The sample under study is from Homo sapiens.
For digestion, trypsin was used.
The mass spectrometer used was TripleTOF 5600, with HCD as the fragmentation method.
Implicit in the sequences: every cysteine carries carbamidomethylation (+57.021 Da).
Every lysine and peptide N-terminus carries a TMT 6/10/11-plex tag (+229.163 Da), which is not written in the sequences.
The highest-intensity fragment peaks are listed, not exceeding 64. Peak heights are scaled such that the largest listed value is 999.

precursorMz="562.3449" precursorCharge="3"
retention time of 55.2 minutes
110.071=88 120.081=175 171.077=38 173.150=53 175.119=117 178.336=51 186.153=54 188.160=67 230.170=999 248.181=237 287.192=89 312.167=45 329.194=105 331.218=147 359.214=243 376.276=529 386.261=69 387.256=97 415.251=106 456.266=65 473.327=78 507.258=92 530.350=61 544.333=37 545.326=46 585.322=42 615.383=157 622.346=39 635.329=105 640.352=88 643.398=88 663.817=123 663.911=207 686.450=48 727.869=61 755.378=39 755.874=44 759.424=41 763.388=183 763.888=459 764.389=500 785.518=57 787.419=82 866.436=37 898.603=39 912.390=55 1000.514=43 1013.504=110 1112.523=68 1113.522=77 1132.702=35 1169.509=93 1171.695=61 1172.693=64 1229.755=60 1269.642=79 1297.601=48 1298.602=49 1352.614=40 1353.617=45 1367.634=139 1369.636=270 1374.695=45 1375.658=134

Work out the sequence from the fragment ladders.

For the precursor at m/z 562.3449 in charge state 3+, the neutral mass is 1684.013 Da.

y series from the C-terminal end, starting value H2O + H+ (19.018):
y1 175.119: +156.101 = R
y3 329.194: +154.075 = possibly G + P (order not shown)
y4 686.450: +357.256 = K(+229.16)
y5 785.518: +99.068 = V
y6 898.603: +113.085 = L/I
y8 1132.702: +234.099 = possibly A + Y, or F + S, or H + P (order not shown)
y9 1229.755: +97.053 = P
Interval from the last y ion to the full peptide (MH+): 455.27 = possibly E + P, after taking off the terminal +229.16 (order not shown)

b-ion ladder, read starting at the N-terminus, from a single proton (1.007):
b1 359.214: +358.207 = E with the terminal +229.16
b2 456.266: +97.052 = P
b4 640.352: +184.086 = possibly P + S (order not shown)
b5 787.419: +147.067 = F

From b 640.352, y 1132.702 and the neutral mass: 87.03 = S

Result: EPPSFLVK(154.075 Da)R, incomplete where a mass is shown. L stands for leucine or isoleucine, which have the same mass.

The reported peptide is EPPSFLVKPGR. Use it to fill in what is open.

154.075 Da is PG, whose residues add up to 154.074.
Its calculated mass is 1684.008 Da, and the precursor gives 1684.013.

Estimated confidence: confident, 99%
Assigned peaks: 120.081 [imm F], 175.119 [y1], 230.170 [whole tag], 312.167 [y3-NH3], 329.194 [y3], 331.218 [a1], 359.214 [b1], 456.266 [b2], 615.383 [y9 2+], 622.346 [b4-H2O], 640.352 [b4], 663.911 [y10 2+], 686.450 [y4], 759.424 [a5], 785.518 [y5], 787.419 [b5], 898.603 [y6], 1132.702 [y8], 1229.755 [y9]